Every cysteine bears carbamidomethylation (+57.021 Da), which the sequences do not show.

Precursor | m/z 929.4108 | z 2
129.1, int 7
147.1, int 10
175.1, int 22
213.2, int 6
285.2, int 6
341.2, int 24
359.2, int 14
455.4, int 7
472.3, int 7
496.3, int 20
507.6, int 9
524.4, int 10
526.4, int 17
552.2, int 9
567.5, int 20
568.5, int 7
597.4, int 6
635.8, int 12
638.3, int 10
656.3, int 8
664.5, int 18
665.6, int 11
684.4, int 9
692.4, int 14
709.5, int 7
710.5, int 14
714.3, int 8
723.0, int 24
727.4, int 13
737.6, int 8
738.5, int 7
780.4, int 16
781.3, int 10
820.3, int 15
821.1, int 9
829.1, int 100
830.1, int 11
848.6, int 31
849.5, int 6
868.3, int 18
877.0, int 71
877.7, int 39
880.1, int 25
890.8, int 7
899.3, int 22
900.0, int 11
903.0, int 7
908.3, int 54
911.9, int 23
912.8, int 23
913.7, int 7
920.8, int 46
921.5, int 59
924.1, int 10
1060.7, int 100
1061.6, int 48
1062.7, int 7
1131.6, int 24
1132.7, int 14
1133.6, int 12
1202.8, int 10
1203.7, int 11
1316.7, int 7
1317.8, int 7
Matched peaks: 175.1 y1 +R; 496.3 y4 +SYA; 567.5 y5 +A; 848.6 y8 +GSH; 1060.7 y10 +PD; 1131.6 y11 +A; 1202.8 y12 +A; 1316.7 y13 +N; 723.0 y14^2+ +Q; 829.1 y16^2+ +PD; 656.3 b6; 727.4 b7 +A; 524.4 b5-18; 638.3 b6-18; 709.5 b7-18; 710.5 b7-17; 780.4 b8-18 or y15^2+; 920.8 parent-18^2+; 568.5 y5 isotope; 849.5 y8 isotope; 1061.6 y10 isotope; 1132.7 y11 isotope
Hits:
* [Carbamyl]-GTPDQNAAPDGSHASYAR [40%]
Observed mass: 1856.807 Da

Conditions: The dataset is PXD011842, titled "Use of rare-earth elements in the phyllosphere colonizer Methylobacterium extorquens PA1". Sample origin: Methylorubrum extorquens PA1. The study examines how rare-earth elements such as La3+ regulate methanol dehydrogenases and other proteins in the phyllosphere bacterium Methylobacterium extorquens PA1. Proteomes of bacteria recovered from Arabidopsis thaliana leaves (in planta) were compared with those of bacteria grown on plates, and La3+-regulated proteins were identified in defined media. Conditions of this sample: strain: PA1; material: bacterial cells. Protease for the digest: trypsin. Which instrument and fragmentation? Orbitrap Fusion and HCD. Fragment tolerance: 0.5 m/z.